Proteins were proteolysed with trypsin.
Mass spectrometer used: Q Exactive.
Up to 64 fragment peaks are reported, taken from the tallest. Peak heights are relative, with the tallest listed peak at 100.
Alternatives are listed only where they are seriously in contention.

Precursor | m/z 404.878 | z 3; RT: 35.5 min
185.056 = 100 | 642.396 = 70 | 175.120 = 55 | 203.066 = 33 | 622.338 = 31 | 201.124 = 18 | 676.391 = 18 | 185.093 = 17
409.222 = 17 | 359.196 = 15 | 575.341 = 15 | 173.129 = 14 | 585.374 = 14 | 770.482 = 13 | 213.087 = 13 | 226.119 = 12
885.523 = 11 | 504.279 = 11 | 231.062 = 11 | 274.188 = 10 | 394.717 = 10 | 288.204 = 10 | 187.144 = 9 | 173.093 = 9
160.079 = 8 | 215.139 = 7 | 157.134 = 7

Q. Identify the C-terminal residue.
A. The residue is arginine (R).

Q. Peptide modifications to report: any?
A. No reportable modification.

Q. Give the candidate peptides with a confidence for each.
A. DDPDKGPTLVR
Probability: 0.99

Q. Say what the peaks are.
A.
y1: 175.120
y2: 274.188
y5: 585.374
y6: 642.396
y8: 885.523
b2: 231.062
a2: 203.066

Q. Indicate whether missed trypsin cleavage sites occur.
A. Yes; the enzyme missed 1, after K5.

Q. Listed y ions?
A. y1, y2, y5, y6 and y8.

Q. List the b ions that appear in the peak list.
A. b2.